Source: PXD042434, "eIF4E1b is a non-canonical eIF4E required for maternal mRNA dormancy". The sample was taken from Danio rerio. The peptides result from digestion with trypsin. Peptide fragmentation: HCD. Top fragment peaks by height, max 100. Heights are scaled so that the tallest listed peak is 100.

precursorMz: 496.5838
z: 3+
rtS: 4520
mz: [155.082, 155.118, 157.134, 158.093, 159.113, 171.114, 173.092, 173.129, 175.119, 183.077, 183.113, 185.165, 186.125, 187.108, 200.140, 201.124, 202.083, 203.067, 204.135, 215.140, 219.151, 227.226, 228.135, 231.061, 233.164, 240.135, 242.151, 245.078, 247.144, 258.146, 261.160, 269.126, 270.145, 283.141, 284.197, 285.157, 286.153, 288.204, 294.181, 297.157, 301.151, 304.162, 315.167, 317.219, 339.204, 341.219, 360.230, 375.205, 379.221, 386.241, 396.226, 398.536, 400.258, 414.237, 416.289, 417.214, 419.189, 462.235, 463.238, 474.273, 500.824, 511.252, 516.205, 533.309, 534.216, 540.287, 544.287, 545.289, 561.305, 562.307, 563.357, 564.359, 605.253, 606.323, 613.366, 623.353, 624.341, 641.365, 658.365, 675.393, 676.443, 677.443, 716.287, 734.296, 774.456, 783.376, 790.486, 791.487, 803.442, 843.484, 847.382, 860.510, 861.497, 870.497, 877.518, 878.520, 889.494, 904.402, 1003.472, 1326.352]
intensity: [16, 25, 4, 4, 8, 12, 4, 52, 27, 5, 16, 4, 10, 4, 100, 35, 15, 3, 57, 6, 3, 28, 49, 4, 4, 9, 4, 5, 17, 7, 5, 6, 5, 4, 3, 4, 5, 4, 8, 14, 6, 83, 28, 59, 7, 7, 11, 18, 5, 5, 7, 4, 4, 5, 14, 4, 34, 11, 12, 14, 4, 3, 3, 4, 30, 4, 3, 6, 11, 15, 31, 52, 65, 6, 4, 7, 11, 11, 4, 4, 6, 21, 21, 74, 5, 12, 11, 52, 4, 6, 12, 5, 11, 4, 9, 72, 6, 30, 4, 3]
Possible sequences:
1. NILGSVGIEADDER [0.99]
Theoretical neutral mass: 1486.7264 Da
Error: +2.2 ppm
Share of listed intensity explained: 38%
Bonds covered: 11 of 13
Protein: Large ribosomal subunit protein P2 (rplp2a, Q6PBJ9)
Protein's organism: Danio rerio
Fragment assignments:
y1-NH3	158.093
y1	175.119
a2	200.140
b2	228.135
internal LGS-H2O	240.135
internal LGS	258.146
internal ILG	284.197
y2-H2O	286.153
internal GSVG	301.151
y2	304.162
b3	341.219
y3	419.189
y4-H2O	516.205
y4	534.216
y5	605.253
a7	613.366
b7-H2O	623.353
b7-NH3	624.341
b7	641.365
y6-H2O	716.287
y6	734.296
y7	847.382
y8	904.402
y9	1003.472
Probable co-eluting peptide: LSNIFVIGK, charge 2, m/z 495.80; its peaks: b2 201.124, y2 204.135, b3 315.167, y3 317.219, y4 416.289, y5 563.357, y6 676.443, y7 790.486, y8 877.518